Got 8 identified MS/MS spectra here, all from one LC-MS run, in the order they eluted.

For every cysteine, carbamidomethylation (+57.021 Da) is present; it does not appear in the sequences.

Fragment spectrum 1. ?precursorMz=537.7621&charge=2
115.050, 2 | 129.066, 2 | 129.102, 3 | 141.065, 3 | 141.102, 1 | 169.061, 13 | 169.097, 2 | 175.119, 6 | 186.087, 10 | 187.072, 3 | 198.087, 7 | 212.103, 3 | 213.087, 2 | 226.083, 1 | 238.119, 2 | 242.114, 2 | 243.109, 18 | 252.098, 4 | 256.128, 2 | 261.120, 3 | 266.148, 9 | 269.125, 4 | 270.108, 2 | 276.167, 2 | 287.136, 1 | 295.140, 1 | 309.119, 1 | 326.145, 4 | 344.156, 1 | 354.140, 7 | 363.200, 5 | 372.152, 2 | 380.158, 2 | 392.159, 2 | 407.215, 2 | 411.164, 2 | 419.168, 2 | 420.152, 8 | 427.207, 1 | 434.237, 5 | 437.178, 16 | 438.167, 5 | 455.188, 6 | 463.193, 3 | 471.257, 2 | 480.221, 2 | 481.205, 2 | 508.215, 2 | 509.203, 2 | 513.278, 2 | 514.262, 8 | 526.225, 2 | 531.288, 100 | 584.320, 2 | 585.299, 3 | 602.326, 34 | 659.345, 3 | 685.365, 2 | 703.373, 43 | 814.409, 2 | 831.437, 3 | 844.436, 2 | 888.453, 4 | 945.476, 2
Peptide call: EGGQTAPASTR
P(correct): 99%
Identified fragments:
| m/z | ion |
|---|---|
| 115.050 | internal-GG |
| 141.102 | internal-AP-CO |
| 169.061 | b_2-H2O |
| 169.097 | internal-AP |
| 175.119 | y_1 |
| 186.087 | internal-GQ |
| 187.072 | b_2 |
| 226.083 | b_3-H2O |
| 238.119 | internal-PAS-H2O |
| 243.109 | internal-GGQ |
| 256.128 | internal-PAS |
| 266.148 | y_5^2+ |
| 269.125 | internal-GQT-H2O |
| 276.167 | y_2 |
| 287.136 | internal-GQT |
| 344.156 | a_4 |
| 354.140 | b_4-H2O |
| 363.200 | y_3 |
| 372.152 | b_4 |
| 407.215 | y_8-H2O^2+ |
| 434.237 | y_4 |
| 455.188 | b_5-H2O |
| 513.278 | y_5-H2O |
| 514.262 | y_5-NH3 |
| 526.225 | b_6-H2O |
| 531.288 | y_5 |
| 584.320 | y_6-H2O |
| 585.299 | y_6-NH3 |
| 602.326 | y_6 |
| 685.365 | y_7-H2O |
| 703.373 | y_7 |
| 814.409 | y_8-NH3 |
| 831.437 | y_8 |
| 888.453 | y_9 |
| 945.476 | y_10 |

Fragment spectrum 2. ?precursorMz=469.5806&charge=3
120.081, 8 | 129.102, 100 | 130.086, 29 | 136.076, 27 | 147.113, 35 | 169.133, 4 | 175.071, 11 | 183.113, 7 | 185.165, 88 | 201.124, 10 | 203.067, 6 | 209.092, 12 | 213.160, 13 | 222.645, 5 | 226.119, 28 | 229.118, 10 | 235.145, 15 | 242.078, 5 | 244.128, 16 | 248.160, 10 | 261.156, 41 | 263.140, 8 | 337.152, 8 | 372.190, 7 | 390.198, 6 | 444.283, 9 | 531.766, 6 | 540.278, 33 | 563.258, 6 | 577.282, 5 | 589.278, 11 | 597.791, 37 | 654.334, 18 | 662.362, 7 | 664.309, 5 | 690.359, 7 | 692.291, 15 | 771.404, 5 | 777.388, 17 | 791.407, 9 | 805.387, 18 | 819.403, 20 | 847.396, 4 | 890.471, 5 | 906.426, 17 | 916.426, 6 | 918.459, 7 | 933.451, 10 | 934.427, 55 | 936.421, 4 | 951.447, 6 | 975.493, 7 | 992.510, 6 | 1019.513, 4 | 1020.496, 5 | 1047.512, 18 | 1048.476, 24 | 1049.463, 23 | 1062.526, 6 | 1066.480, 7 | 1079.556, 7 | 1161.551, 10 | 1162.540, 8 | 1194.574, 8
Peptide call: VLDSGFREIENK
P(correct): 99%
Identified fragments:
| m/z | ion |
|---|---|
| 120.081 | F immonium |
| 129.102 | y_1-H2O |
| 130.086 | y_1-NH3 |
| 147.113 | y_1 |
| 175.071 | internal-DS-CO |
| 185.165 | a_2 |
| 201.124 | internal-LD-CO |
| 203.067 | internal-DS |
| 213.160 | b_2 |
| 229.118 | internal-LD |
| 244.128 | y_2-NH3 |
| 261.156 | y_2 |
| 372.190 | y_3-H2O |
| 390.198 | y_3 |
| 531.766 | y_9-NH3^2+ |
| 540.278 | y_9^2+ |
| 589.278 | y_10-NH3^2+ |
| 597.791 | y_10^2+ |
| 654.334 | y_11^2+ |
| 771.404 | y_6-NH3 |
| 975.493 | y_8-NH3 |
| 992.510 | y_8 |
| 1062.526 | y_9-NH3 |
| 1079.556 | y_9 |
| 1194.574 | y_10 |

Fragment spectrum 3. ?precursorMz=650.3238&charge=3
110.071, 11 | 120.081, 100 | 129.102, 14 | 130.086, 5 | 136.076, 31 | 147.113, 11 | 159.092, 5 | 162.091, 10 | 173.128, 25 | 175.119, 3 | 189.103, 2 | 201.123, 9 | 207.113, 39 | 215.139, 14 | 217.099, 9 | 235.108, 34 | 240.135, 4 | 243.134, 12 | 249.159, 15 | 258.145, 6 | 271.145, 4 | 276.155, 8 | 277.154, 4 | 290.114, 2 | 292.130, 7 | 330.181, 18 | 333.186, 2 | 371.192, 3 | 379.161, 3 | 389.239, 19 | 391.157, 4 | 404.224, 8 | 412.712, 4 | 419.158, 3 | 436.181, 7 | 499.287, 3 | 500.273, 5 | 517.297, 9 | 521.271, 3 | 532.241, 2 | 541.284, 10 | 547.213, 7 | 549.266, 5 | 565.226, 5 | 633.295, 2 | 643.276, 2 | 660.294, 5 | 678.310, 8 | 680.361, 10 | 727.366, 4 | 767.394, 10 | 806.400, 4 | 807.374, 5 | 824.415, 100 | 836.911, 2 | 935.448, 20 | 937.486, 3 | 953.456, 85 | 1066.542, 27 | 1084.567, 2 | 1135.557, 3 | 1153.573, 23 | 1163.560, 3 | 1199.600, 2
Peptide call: YLSEEKDFLPWHAASR
P(correct): 99%
Identified fragments:
| m/z | ion |
|---|---|
| 110.071 | H immonium |
| 120.081 | F immonium |
| 136.076 | Y immonium |
| 159.092 | W immonium |
| 173.128 | internal-LS-CO |
| 175.119 | y_1 |
| 201.123 | internal-LS |
| 240.135 | internal-EK-H2O |
| 249.159 | a_2 |
| 258.145 | internal-EK |
| 271.145 | y_5^2+ |
| 277.154 | b_2 |
| 333.186 | y_3 |
| 404.224 | y_4 |
| 412.712 | y_7^2+ |
| 541.284 | y_5 |
| 727.366 | y_6 |
| 806.400 | y_7-H2O |
| 824.415 | y_7 |
| 836.911 | y_14^2+ |
| 937.486 | y_8 |
| 1066.542 | y_9-H2O |
| 1084.567 | y_9 |
| 1199.600 | y_10 |
Probable second peptide in the scan: FSIEGSYQLEK, charge 2, m/z 650.82; its peaks: y_1 147.113, b_2 235.108, y_2 276.155, y_3 389.239, y_4 517.297, y_5 680.361, y_6 767.394, y_8 953.456, y_10 1153.573

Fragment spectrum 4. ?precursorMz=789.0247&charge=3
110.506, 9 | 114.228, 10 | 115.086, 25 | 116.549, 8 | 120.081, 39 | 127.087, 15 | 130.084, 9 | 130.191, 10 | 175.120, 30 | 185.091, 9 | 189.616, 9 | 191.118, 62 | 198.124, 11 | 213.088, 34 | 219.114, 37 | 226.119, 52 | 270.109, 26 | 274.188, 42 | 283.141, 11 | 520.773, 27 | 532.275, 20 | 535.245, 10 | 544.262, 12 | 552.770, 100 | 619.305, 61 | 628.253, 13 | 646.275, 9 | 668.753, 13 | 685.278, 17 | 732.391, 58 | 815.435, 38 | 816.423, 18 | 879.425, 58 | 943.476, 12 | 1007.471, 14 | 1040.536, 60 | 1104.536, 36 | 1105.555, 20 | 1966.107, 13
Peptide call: AFAGTGTEEGAGPDPQM[+15.9949]LSEEVR
P(correct): 90%
Identified fragments:
| m/z | ion |
|---|---|
| 120.081 | F immonium |
| 175.120 | y_1 |
| 185.091 | internal-PD-CO |
| 191.118 | a_2 |
| 198.124 | internal-PQ-CO |
| 213.088 | internal-PD |
| 219.114 | b_2 |
| 226.119 | internal-PQ |
| 270.109 | internal-GPD |
| 274.188 | y_2 |
| 283.141 | internal-GAGP |
| 520.773 | y_9-CH4SO^2+ |
| 532.275 | y_4 |
| 544.262 | y_9-NH3^2+ |
| 552.770 | y_9^2+ |
| 619.305 | y_5 |
| 732.391 | y_6 |
| 879.425 | y_7 |
| 1007.471 | y_8 |
| 1040.536 | y_9-CH4SO |
| 1104.536 | y_9 |

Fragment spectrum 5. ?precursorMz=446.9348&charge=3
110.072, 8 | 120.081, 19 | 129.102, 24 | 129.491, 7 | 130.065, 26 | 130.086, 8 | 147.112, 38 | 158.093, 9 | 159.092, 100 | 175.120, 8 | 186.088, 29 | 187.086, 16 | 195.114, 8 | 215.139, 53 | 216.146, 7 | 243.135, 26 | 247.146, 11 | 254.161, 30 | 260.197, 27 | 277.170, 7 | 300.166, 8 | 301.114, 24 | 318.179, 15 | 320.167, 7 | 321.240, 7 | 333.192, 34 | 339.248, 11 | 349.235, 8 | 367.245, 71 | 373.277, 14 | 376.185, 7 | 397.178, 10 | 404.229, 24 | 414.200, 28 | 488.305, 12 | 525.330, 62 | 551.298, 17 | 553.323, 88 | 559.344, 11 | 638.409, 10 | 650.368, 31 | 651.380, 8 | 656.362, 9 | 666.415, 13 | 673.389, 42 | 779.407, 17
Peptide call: RPIWINADILK
P(correct): 99%
Identified fragments:
| m/z | ion |
|---|---|
| 129.102 | y_1-H2O |
| 130.086 | y_1-NH3 |
| 147.112 | y_1 |
| 158.093 | internal-NA-CO |
| 159.092 | W immonium |
| 175.120 | b_3-H2O^2+ |
| 186.088 | internal-NA |
| 254.161 | b_2 |
| 260.197 | y_2 |
| 277.170 | b_4^2+ |
| 301.114 | internal-NAD |
| 339.248 | a_3 |
| 349.235 | b_3-H2O |
| 367.245 | b_3 |
| 373.277 | y_3 |
| 414.200 | internal-INAD |
| 488.305 | y_4 |
| 525.330 | a_4 |
| 553.323 | b_4 |
| 559.344 | y_5 |
| 638.409 | a_5 |
| 656.362 | y_6-NH3 |
| 666.415 | b_5 |
| 673.389 | y_6 |

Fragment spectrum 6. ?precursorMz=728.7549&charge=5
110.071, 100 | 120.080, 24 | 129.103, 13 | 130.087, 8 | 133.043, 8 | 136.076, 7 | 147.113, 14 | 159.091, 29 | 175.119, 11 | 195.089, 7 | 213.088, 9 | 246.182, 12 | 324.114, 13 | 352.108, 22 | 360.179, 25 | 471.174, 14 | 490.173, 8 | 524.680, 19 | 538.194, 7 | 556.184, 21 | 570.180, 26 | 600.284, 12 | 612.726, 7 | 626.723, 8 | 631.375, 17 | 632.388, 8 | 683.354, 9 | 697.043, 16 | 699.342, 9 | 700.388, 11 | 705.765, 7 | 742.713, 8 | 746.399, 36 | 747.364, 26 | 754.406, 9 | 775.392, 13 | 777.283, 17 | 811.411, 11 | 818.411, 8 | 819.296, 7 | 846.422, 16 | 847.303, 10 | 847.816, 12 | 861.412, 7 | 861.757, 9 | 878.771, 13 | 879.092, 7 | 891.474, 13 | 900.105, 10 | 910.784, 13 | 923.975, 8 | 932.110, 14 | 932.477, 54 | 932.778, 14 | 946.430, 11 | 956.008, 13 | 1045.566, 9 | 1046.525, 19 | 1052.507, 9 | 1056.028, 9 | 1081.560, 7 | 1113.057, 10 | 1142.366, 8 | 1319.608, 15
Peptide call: TIHM[+15.9949]TFVPDEEVGGHQGM[+15.9949]ELFVQRPEFHALR
P(correct): 90%
Identified fragments:
| m/z | ion |
|---|---|
| 110.071 | H immonium |
| 120.080 | F immonium |
| 175.119 | y_1 |
| 471.174 | internal-PDEE |
| 600.284 | b_5 |
| 683.354 | b_6-CH4SO |
| 700.388 | y_11^2+ |
| 747.364 | b_6 |
| 754.406 | y_6-H2O |
| 775.392 | y_20^3+ |
| 818.411 | y_21^3+ |
| 846.422 | b_7 |
| 861.412 | y_22^3+ |
| 932.110 | y_24^3+ |
| 1056.028 | y_17^2+ |
| 1113.057 | y_19^2+ |

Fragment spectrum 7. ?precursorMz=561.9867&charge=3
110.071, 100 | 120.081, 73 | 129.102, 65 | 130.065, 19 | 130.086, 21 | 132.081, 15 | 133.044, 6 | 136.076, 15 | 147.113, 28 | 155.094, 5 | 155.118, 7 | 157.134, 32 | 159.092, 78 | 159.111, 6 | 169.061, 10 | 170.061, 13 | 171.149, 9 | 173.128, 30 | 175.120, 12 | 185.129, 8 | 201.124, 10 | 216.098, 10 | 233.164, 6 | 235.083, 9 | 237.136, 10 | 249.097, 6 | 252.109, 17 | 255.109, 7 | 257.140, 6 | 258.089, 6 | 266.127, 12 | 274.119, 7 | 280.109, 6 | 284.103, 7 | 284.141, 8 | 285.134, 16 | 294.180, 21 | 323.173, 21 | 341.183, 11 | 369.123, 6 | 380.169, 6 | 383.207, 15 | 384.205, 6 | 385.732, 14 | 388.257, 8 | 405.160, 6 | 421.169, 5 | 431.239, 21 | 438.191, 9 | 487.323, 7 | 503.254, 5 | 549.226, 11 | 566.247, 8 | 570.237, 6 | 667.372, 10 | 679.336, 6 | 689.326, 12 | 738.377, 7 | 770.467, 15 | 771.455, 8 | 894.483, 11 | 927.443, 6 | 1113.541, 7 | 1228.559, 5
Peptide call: AISQSGVALSPWVIQK
P(correct): 90%
Identified fragments:
| m/z | ion |
|---|---|
| 129.102 | y_1-H2O |
| 130.086 | y_1-NH3 |
| 147.113 | y_1 |
| 157.134 | a_2 |
| 159.092 | W immonium |
| 185.129 | b_2 |
| 383.207 | internal-PWV |
| 385.732 | y_6^2+ |
| 388.257 | y_3 |
| 487.323 | y_4 |

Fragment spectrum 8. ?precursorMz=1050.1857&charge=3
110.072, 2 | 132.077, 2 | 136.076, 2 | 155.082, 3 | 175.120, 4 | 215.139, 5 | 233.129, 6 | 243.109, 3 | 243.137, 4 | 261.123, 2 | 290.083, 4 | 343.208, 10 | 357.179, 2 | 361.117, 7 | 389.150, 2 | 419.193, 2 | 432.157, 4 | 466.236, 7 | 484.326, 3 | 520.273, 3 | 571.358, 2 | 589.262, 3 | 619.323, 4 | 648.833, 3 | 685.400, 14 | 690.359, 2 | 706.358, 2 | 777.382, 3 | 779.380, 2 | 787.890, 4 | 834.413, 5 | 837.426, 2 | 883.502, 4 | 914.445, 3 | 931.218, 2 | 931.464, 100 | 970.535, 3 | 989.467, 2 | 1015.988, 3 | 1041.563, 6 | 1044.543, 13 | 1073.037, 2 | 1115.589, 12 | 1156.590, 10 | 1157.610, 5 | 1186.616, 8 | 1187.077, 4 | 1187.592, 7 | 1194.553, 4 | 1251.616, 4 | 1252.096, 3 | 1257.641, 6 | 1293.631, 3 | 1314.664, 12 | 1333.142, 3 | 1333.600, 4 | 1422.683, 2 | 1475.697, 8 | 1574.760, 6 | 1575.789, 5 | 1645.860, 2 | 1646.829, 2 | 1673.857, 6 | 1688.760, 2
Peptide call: RLTISNPTSADTGPYVCEAALPGSAFEPAR
P(correct): 99%
Identified fragments:
| m/z | ion |
|---|---|
| 136.076 | Y immonium |
| 155.082 | internal-GP |
| 175.120 | y_1 |
| 215.139 | internal-LT |
| 233.129 | internal-PY-CO |
| 261.123 | internal-PY |
| 290.083 | internal-CE |
| 343.208 | y_3 |
| 357.179 | internal-PTSA |
| 361.117 | internal-CEA |
| 389.150 | internal-VCE |
| 419.193 | internal-TGPY |
| 432.157 | internal-CEAA |
| 466.236 | y_9^2+ |
| 484.326 | b_4 |
| 571.358 | b_5 |
| 589.262 | internal-PGSAFE |
| 619.323 | y_5 |
| 648.833 | b_13-H2O^2+ |
| 685.400 | b_6 |
| 690.359 | y_6 |
| 706.358 | b_14^2+ |
| 777.382 | y_7 |
| 779.380 | b_15-NH3^2+ |
| 787.890 | b_15^2+ |
| 834.413 | y_8 |
| 837.426 | b_16^2+ |
| 883.502 | b_8 |
| 914.445 | y_9-NH3 |
| 931.464 | y_9 |
| 970.535 | b_9 |
| 1041.563 | b_10 |
| 1044.543 | y_10 |
| 1115.589 | y_11 |
| 1156.590 | b_11 |
| 1186.616 | y_12 |
| 1257.641 | b_12 |
| 1314.664 | b_13 |
| 1475.697 | y_14 |
| 1574.760 | b_15 |
| 1645.860 | a_16 |
| 1673.857 | b_16 |

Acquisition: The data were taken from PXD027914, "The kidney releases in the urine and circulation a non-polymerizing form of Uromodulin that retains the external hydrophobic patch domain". The biological source of the sample is Homo sapiens. Experimental condition: material: urine; method: Orbitrap Exploris 480, FAIMS 3 compensation voltages, 180 min gradient. Protease for the digest: trypsin. Acquired with HCD fragmentation.